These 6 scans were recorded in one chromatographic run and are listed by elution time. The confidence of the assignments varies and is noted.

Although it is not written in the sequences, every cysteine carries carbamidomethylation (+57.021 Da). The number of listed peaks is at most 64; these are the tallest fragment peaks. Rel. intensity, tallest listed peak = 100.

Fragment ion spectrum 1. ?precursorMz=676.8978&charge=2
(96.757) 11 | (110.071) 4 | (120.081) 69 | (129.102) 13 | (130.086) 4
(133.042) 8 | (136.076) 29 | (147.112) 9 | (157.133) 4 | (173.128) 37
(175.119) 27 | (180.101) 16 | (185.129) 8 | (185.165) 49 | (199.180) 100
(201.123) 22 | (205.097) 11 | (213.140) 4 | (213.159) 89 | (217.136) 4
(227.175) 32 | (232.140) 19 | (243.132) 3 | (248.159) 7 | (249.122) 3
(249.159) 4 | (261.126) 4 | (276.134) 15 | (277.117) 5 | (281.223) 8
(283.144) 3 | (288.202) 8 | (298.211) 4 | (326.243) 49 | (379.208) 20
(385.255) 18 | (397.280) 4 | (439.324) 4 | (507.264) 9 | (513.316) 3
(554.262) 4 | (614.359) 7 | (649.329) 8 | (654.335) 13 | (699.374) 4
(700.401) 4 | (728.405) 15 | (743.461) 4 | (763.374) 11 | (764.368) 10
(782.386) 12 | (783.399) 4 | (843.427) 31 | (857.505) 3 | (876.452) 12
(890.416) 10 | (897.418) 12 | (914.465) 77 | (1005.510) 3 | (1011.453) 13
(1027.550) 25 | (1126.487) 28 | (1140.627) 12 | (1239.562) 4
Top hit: LVLIAN[+0.9840]NTQPIR
Estimated confidence: firm, 98%
Theoretical neutral mass: 1351.7824 Da
Residues the ladder does not order: L1-V2
Identified fragments:
(96.757) 11 ? | (110.071) 4 ? | (120.081) 69 ? | (129.102) 13 ? | (130.086) 4 ?
(133.042) 8 ? | (136.076) 29 ? | (147.112) 9 ? | (157.133) 4 ? | (173.128) 37 ?
(175.119) 27 y1+ | (180.101) 16 ? | (185.129) 8 ? | (185.165) 49 a2+ | (199.180) 100 ?
(201.123) 22 ? | (205.097) 11 ? | (213.140) 4 ? | (213.159) 89 b2+ | (217.136) 4 ?
(227.175) 32 ? | (232.140) 19 ? | (243.132) 3 ? | (248.159) 7 ? | (249.122) 3 ?
(249.159) 4 ? | (261.126) 4 ? | (276.134) 15 ? | (277.117) 5 ? | (281.223) 8 ?
(283.144) 3 ? | (288.202) 8 y2+ | (298.211) 4 internal LIA | (326.243) 49 b3+ | (379.208) 20 ?
(385.255) 18 y3+ | (397.280) 4 internal VLIA | (439.324) 4 b4+ | (507.264) 9 ? | (513.316) 3 y4+
(554.262) 4 ? | (614.359) 7 y5+ | (649.329) 8 ? | (654.335) 13 ? | (699.374) 4 ?
(700.401) 4 ? | (728.405) 15 y6+ | (743.461) 4 ? | (763.374) 11 ? | (764.368) 10 ?
(782.386) 12 ? | (783.399) 4 ? | (843.427) 31 y7+ | (857.505) 3 ? | (876.452) 12 ?
(890.416) 10 ? | (897.418) 12 ? | (914.465) 77 y8+ | (1005.510) 3 ? | (1011.453) 13 ?
(1027.550) 25 y9+ | (1126.487) 28 ? | (1140.627) 12 y10+ | (1239.562) 4 ?

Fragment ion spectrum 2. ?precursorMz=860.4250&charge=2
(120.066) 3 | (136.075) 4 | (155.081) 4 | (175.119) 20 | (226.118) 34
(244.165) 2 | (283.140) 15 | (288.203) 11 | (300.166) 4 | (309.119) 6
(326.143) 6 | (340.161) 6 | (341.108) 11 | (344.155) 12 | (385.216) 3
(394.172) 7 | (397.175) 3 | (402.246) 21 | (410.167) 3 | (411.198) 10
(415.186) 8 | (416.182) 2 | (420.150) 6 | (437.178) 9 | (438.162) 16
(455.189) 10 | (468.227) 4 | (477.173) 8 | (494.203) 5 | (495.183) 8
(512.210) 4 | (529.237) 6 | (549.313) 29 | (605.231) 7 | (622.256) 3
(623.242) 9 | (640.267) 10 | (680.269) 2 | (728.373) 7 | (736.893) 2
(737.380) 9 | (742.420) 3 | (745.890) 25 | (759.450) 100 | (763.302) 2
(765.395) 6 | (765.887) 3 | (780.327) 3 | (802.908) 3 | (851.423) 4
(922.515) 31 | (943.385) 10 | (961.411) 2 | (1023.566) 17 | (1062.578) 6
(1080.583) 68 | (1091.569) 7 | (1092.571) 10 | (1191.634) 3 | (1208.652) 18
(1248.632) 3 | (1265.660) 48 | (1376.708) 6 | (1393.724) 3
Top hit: N[+0.9840]GGPQGQGTYPIFNLR
Estimated confidence: firm, 99%
Theoretical neutral mass: 1718.8376 Da
Residues the ladder does not order: P11-I12
Identified fragments:
(120.066) 3 ? | (136.075) 4 Y immonium | (155.081) 4 internal GP | (175.119) 20 y1+ | (226.118) 34 internal PQ
(244.165) 2 ? | (283.140) 15 internal GPQ | (288.203) 11 y2+ | (300.166) 4 ? | (309.119) 6 b4-H2O+
(326.143) 6 ? | (340.161) 6 internal GGPQ | (341.108) 11 ? | (344.155) 12 internal GQGT | (385.216) 3 y3-NH3+
(394.172) 7 ? | (397.175) 3 ? | (402.246) 21 y3+ | (410.167) 3 ? | (411.198) 10 internal PQGQ
(415.186) 8 ? | (416.182) 2 ? | (420.150) 6 ? | (437.178) 9 b5-H2O+ | (438.162) 16 b5-NH3+
(455.189) 10 b5+ | (468.227) 4 ? | (477.173) 8 ? | (494.203) 5 b6-H2O+ | (495.183) 8 b6-NH3+
(512.210) 4 b6+ | (529.237) 6 ? | (549.313) 29 y4+ | (605.231) 7 ? | (622.256) 3 b7-H2O+
(623.242) 9 b7-NH3+ | (640.267) 10 b7+ | (680.269) 2 b8-NH3+ | (728.373) 7 ? | (736.893) 2 y13-H2O++
(737.380) 9 y13-NH3++ | (742.420) 3 y6-NH3+ | (745.890) 25 y13++ | (759.450) 100 y6+ | (763.302) 2 ?
(765.395) 6 y14-H2O++ | (765.887) 3 y14-NH3++ | (780.327) 3 b9-H2O+ | (802.908) 3 y15++ | (851.423) 4 prec-H2O++
(922.515) 31 y7+ | (943.385) 10 b10-H2O+ | (961.411) 2 ? | (1023.566) 17 y8+ | (1062.578) 6 y9-H2O+
(1080.583) 68 y9+ | (1091.569) 7 ? | (1092.571) 10 ? | (1191.634) 3 ? | (1208.652) 18 y10+
(1248.632) 3 y11-NH3+ | (1265.660) 48 y11+ | (1376.708) 6 y12-NH3+ | (1393.724) 3 y12+

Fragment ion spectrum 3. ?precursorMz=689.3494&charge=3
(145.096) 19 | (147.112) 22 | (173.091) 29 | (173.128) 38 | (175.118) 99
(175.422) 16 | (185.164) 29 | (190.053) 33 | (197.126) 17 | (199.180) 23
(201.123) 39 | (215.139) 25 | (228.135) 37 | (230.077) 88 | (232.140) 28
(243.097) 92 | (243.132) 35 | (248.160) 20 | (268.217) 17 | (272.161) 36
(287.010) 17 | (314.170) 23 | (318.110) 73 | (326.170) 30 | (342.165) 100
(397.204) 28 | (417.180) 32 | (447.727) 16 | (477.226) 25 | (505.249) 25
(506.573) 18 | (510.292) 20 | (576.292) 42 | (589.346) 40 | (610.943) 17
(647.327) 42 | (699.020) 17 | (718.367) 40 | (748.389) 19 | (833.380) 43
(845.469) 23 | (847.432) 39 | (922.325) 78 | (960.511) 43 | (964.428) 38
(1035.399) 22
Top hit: TAVLTSEDIAVMDAAACGIR as its M+2 isotope
Estimated confidence: good, 90%
Theoretical neutral mass: 2063.0027 Da
Residues the ladder does not order: T1-A2, L4-V11, C17-I19
Identified fragments:
(145.096) 19 a2+ | (147.112) 22 ? | (173.091) 29 b2+ | (173.128) 38 ? | (175.118) 99 y1+
(175.422) 16 ? | (185.164) 29 ? | (190.053) 33 ? | (197.126) 17 ? | (199.180) 23 ?
(201.123) 39 ? | (215.139) 25 ? | (228.135) 37 ? | (230.077) 88 ? | (232.140) 28 ?
(243.097) 92 ? | (243.132) 35 ? | (248.160) 20 ? | (268.217) 17 ? | (272.161) 36 b3+
(287.010) 17 ? | (314.170) 23 ? | (318.110) 73 internal MDA | (326.170) 30 ? | (342.165) 100 ?
(397.204) 28 ? | (417.180) 32 internal AVMD | (447.727) 16 ? | (477.226) 25 ? | (505.249) 25 y4+
(506.573) 18 ? | (510.292) 20 ? | (576.292) 42 y5+ | (589.346) 40 ? | (610.943) 17 ?
(647.327) 42 y6+ | (699.020) 17 ? | (718.367) 40 y7+ | (748.389) 19 ? | (833.380) 43 y8+
(845.469) 23 ? | (847.432) 39 ? | (922.325) 78 ? | (960.511) 43 ? | (964.428) 38 y9+
(1035.399) 22 ?

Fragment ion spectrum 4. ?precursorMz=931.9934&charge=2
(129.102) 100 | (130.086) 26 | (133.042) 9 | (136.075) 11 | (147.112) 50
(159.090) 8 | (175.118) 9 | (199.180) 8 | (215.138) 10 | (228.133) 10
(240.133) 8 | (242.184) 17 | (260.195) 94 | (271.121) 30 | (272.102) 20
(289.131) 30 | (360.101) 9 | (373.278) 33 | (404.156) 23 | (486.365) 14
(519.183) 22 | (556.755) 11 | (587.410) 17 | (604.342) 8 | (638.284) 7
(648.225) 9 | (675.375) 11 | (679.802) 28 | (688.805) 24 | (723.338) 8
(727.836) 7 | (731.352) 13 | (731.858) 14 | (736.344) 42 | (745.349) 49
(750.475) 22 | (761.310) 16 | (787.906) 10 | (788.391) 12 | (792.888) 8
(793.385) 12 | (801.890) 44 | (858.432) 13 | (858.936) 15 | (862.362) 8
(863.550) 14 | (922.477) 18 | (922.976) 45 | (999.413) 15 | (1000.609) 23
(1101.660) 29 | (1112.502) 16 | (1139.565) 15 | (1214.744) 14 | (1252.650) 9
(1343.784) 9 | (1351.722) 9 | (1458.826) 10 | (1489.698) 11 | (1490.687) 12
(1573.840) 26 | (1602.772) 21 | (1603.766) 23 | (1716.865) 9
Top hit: CKDDELTHLYTLILK as its M+1 isotope
Estimated confidence: firm, 99%
Theoretical neutral mass: 1860.9655 Da
Residues the ladder does not order: C1-K2
Identified fragments:
(129.102) 100 y1-H2O+ | (130.086) 26 y1-NH3+ | (133.042) 9 a1+ | (136.075) 11 Y immonium | (147.112) 50 y1+
(159.090) 8 ? | (175.118) 9 ? | (199.180) 8 ? | (215.138) 10 internal LT | (228.133) 10 ?
(240.133) 8 ? | (242.184) 17 y2-H2O+ | (260.195) 94 y2+ | (271.121) 30 b2-H2O+ | (272.102) 20 b2-NH3+
(289.131) 30 b2+ | (360.101) 9 internal DDE | (373.278) 33 y3+ | (404.156) 23 b3+ | (486.365) 14 y4+
(519.183) 22 b4+ | (556.755) 11 b9++ | (587.410) 17 y5+ | (604.342) 8 ? | (638.284) 7 b10++
(648.225) 9 b5+ | (675.375) 11 ? | (679.802) 28 b11-H2O++ | (688.805) 24 b11++ | (723.338) 8 ?
(727.836) 7 ? | (731.352) 13 ? | (731.858) 14 ? | (736.344) 42 b12-H2O++ | (745.349) 49 b12++
(750.475) 22 y6+ | (761.310) 16 b6+ | (787.906) 10 ? | (788.391) 12 ? | (792.888) 8 b13-H2O++
(793.385) 12 b13-H2O++ M+1 | (801.890) 44 b13++ | (858.432) 13 b14++ | (858.936) 15 b14++ M+1 | (862.362) 8 b7+
(863.550) 14 y7+ | (922.477) 18 prec-H2O++ | (922.976) 45 prec-NH3++ | (999.413) 15 b8+ | (1000.609) 23 y8+
(1101.660) 29 y9+ | (1112.502) 16 b9+ | (1139.565) 15 ? | (1214.744) 14 y10+ | (1252.650) 9 ?
(1343.784) 9 y11+ | (1351.722) 9 ? | (1458.826) 10 ? | (1489.698) 11 b12+ | (1490.687) 12 ?
(1573.840) 26 y13+ | (1602.772) 21 b13+ | (1603.766) 23 b13+ M+1 | (1716.865) 9 ?

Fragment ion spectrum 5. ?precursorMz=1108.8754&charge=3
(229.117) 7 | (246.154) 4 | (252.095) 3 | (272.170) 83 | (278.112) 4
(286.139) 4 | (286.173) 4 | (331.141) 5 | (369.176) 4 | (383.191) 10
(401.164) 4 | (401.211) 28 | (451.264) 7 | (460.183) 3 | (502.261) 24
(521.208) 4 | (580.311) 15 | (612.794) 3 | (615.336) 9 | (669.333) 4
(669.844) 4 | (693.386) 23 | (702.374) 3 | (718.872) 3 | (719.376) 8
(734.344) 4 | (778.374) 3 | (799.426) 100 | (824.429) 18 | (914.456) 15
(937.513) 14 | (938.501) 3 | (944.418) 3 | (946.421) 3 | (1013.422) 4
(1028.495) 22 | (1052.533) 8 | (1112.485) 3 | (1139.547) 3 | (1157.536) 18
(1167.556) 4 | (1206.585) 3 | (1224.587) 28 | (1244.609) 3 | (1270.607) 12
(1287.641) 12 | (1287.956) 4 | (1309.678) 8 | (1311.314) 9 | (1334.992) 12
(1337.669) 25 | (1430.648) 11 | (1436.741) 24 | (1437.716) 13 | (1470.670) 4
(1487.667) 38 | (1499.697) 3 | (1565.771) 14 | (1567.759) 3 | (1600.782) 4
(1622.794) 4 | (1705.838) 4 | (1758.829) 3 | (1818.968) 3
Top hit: HSLLEIMLDDGLVEGTIGCLENDPSLTEPR as its M+1 isotope
Estimated confidence: firm, 99%
Theoretical neutral mass: 3322.6061 Da
Residues the ladder does not order: H1-L4, P29-R30
Identified fragments:
(229.117) 7 internal LD | (246.154) 4 ? | (252.095) 3 ? | (272.170) 83 y2+ | (278.112) 4 ?
(286.139) 4 internal DGL | (286.173) 4 ? | (331.141) 5 internal IGC | (369.176) 4 ? | (383.191) 10 ?
(401.164) 4 internal LDDG | (401.211) 28 y3+ | (451.264) 7 b4+ | (460.183) 3 internal GCLE | (502.261) 24 y4+
(521.208) 4 ? | (580.311) 15 b5+ | (612.794) 3 b11++ | (615.336) 9 y5+ | (669.333) 4 b12++
(669.844) 4 ? | (693.386) 23 b6+ | (702.374) 3 y6+ | (718.872) 3 b13++ | (719.376) 8 b13++ M+1
(734.344) 4 ? | (778.374) 3 ? | (799.426) 100 y7+ | (824.429) 18 b7+ | (914.456) 15 y8+
(937.513) 14 b8+ | (938.501) 3 ? | (944.418) 3 y17++ | (946.421) 3 ? | (1013.422) 4 ?
(1028.495) 22 y9+ | (1052.533) 8 b9+ | (1112.485) 3 ? | (1139.547) 3 ? | (1157.536) 18 y10+
(1167.556) 4 b10+ | (1206.585) 3 b11-H2O+ | (1224.587) 28 b11+ | (1244.609) 3 ? | (1270.607) 12 y11+
(1287.641) 12 ? | (1287.956) 4 ? | (1309.678) 8 a12+ | (1311.314) 9 ? | (1334.992) 12 ?
(1337.669) 25 b12+ | (1430.648) 11 y12+ | (1436.741) 24 b13+ | (1437.716) 13 ? | (1470.670) 4 y13-NH3+
(1487.667) 38 y13+ | (1499.697) 3 ? | (1565.771) 14 b14+ | (1567.759) 3 ? | (1600.782) 4 y14+
(1622.794) 4 b15+ | (1705.838) 4 b16-H2O+ | (1758.829) 3 y16+ | (1818.968) 3 ?

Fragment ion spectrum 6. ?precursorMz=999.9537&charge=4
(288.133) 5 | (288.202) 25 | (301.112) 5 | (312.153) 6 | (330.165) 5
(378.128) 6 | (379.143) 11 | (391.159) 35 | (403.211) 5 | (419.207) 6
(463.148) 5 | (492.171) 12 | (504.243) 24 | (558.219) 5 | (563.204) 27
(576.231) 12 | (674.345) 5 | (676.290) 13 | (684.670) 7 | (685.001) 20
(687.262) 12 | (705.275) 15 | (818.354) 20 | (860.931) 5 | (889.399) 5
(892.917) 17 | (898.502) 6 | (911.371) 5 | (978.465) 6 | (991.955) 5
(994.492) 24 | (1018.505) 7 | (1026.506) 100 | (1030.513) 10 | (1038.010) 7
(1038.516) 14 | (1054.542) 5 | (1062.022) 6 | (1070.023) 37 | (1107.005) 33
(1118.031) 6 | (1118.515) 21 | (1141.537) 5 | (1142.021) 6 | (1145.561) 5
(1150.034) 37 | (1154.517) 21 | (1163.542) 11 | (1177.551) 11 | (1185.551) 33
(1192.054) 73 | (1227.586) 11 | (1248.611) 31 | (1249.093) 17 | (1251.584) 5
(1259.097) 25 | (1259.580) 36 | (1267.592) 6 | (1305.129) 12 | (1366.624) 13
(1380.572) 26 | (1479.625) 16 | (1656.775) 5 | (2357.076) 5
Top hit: LESMDEIANDFDVFACSPGLGAFELLKDETM[+15.9949]MPMR as its M+1 isotope
Estimated confidence: speculative, 35%
Close rivals: LESMDEIANDFDVFACSPGLGAFELLKDETMM[+15.9949]PMR as its M+1 isotope, speculative, 35%; LESMDEIANDFDVFACSPGLGAFELLKDETMMPM[+15.9949]R as its M+1 isotope, speculative, 30%
Identified fragments (best match):
(288.133) 5 ? | (288.202) 25 ? | (301.112) 5 internal AND | (312.153) 6 b3-H2O+ | (330.165) 5 b3+
(378.128) 6 internal DFD | (379.143) 11 internal FAC | (391.159) 35 ? | (403.211) 5 y3+ | (419.207) 6 ?
(463.148) 5 internal ESMD | (492.171) 12 internal NDFD | (504.243) 24 ? | (558.219) 5 b5-H2O+ | (563.204) 27 ?
(576.231) 12 b5+ | (674.345) 5 ? | (676.290) 13 ? | (684.670) 7 y18+++ | (685.001) 20 y18+++ M+1
(687.262) 12 b6-H2O+ | (705.275) 15 b6+ | (818.354) 20 b7+ | (860.931) 5 ? | (889.399) 5 b8+
(892.917) 17 y15++ | (898.502) 6 ? | (911.371) 5 y7+ | (978.465) 6 ? | (991.955) 5 ?
(994.492) 24 ? | (1018.505) 7 ? | (1026.506) 100 y18++ | (1030.513) 10 ? | (1038.010) 7 ?
(1038.516) 14 ? | (1054.542) 5 ? | (1062.022) 6 ? | (1070.023) 37 y19++ | (1107.005) 33 ?
(1118.031) 6 y20-CH4SO++ | (1118.515) 21 ? | (1141.537) 5 y20-NH3++ | (1142.021) 6 ? | (1145.561) 5 ?
(1150.034) 37 y20++ | (1154.517) 21 y9+ | (1163.542) 11 ? | (1177.551) 11 ? | (1185.551) 33 y21++
(1192.054) 73 ? | (1227.586) 11 ? | (1248.611) 31 ? | (1249.093) 17 ? | (1251.584) 5 ?
(1259.097) 25 y22++ | (1259.580) 36 ? | (1267.592) 6 y10+ | (1305.129) 12 ? | (1366.624) 13 ?
(1380.572) 26 b12+ | (1479.625) 16 b13+ | (1656.775) 5 y13+ | (2357.076) 5 ?

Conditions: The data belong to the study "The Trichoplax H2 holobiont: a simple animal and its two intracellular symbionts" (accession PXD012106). Organism(s): Trichoplax sp. H2. Sample conditions: material: whole animals. Enzyme: trypsin. Mass spectrometer: Q Exactive. Fragmentation method: HCD.